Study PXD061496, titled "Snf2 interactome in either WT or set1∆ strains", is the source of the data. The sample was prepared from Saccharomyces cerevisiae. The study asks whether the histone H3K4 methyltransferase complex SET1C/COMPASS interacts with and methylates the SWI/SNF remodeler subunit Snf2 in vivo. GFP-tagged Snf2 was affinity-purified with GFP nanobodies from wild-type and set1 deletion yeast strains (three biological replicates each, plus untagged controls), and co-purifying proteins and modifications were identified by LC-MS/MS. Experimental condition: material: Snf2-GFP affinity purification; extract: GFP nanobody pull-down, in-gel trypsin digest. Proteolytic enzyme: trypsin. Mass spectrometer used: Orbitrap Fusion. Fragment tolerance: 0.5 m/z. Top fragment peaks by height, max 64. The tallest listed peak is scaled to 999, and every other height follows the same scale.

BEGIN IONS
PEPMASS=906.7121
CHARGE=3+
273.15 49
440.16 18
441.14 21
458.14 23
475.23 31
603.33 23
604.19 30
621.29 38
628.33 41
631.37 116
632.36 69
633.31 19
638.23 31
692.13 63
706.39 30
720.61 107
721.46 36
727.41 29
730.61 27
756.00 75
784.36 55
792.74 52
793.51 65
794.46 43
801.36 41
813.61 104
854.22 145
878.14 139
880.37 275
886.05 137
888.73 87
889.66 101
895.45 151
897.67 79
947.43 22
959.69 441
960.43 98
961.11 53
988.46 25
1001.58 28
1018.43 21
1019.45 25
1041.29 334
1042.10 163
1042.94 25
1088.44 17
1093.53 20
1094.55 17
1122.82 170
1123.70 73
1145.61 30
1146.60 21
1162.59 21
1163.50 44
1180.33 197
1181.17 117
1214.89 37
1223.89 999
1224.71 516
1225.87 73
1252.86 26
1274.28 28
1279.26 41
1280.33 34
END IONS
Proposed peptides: {"(+57.02)-NTSDYYYEDAGSNQYYVTQHDK": "medium"}
Neutral mass: 2717.114 Da
Explained peaks:
y20++: 1223.89
y16++: 959.69
y17++: 1041.29
y19++: 1180.33
y18++: 1122.82
y15++: 878.14
y12++: 720.61
y14++: 813.61
y13++: 756.00
b6-NH3: 784.36
b2: 273.15
y9-H2O: 1163.50
b6: 801.36
y5: 628.33
b5-NH3: 621.29
b4: 475.23
b5: 638.23
y6: 727.41
y21++: 1274.28
b4-NH3: 458.14
b7-NH3: 947.43
b8: 1093.53
b8 M+1: 1094.55